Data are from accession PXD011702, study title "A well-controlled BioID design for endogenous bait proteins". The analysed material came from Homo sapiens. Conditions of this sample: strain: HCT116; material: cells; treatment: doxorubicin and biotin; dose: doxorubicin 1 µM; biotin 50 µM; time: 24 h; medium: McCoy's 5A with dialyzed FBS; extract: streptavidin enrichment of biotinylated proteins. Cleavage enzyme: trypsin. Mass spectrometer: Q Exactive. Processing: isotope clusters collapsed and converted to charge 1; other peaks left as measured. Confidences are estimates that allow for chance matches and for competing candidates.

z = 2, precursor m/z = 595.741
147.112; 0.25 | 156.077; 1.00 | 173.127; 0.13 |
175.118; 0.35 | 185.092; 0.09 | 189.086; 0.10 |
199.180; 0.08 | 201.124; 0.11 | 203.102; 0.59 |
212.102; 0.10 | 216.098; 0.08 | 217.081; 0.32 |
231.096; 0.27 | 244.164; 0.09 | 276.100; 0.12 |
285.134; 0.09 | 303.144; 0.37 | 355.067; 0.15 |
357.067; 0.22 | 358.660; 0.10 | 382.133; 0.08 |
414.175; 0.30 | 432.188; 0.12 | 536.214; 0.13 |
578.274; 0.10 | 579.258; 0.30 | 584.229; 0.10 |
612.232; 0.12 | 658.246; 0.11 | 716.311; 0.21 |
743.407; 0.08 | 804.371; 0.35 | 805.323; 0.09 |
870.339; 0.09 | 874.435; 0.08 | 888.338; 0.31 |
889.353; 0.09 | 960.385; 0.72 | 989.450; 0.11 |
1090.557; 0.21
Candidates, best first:
- TEDEHFEFH | secure
Mods: none | Chemical formula: C53H67N13O19 | Theoretical neutral mass: 1189.4676 Da | Backbone bonds with an ion: 6 of 8 | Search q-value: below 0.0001 | Observed mass: 1189.467 Da | Residues the ladder does not order: T1-E2, D3-E4
Peak annotations: 156.077 [y1], 203.102 [a2], 231.096 [b2], 285.134 [y2-H2O], 303.144 [y2], 358.660 [y5^2+], 382.133 [internal-DEH], 414.175 [y3-H2O], 432.188 [y3], 536.214 [y8-H2O^2+], 579.258 [y4], 584.229 [a5], 612.232 [b5], 716.311 [y5], 870.339 [b7-H2O], 888.338 [b7], 960.385 [y7]